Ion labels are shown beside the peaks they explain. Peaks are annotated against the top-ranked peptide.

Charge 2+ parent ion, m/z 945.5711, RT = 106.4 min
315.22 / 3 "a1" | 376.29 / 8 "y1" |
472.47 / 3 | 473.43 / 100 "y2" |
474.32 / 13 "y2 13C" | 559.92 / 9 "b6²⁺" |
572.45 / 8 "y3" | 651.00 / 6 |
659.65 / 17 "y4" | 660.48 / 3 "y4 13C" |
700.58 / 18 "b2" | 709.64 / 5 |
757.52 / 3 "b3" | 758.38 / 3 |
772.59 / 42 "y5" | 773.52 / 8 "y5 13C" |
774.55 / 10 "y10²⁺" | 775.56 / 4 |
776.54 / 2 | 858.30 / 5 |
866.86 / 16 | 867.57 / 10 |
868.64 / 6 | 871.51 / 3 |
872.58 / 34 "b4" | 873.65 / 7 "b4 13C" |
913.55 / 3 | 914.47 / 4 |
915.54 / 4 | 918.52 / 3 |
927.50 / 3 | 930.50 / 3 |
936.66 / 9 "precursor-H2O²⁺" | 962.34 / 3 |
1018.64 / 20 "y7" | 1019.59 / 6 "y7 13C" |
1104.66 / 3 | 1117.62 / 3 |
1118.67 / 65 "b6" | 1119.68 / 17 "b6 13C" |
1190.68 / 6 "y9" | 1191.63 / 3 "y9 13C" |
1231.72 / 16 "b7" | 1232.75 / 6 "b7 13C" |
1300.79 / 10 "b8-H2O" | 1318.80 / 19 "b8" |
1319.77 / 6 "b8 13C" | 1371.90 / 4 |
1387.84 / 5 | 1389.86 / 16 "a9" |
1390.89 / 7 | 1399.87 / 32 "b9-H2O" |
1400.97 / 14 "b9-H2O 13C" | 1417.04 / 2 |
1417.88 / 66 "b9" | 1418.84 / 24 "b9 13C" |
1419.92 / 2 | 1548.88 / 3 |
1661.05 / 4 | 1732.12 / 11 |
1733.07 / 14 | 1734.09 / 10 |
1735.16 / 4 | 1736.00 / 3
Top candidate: (+229.16)-IK(+229.16)GDMDISVPK(+229.16)
Certainty: very high, 99%
Mods: a TMT 6/10/11-plex tag on the N-terminus, a TMT 6/10/11-plex tag on K2 and a TMT 6/10/11-plex tag on K11; Monoisotopic mass: 1889.1265 Da; Precursor error: +0.6 ppm; Intensity explained: 79%; Bond coverage: 9 of 10; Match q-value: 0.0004; Source protein: Neuroblast differentiation-associated protein AHNAK (AHNAK, Q09666); Position in protein: 4533-4543; Neutral mass: 1889.128 Da

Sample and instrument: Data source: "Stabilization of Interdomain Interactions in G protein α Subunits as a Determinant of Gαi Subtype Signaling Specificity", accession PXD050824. The sample comes from Homo sapiens. Protein cleavage by trypsin. Spectra were acquired by CID fragmentation; the instrument was Orbitrap Fusion. Fragment m/z values are accurate only to about 0.5.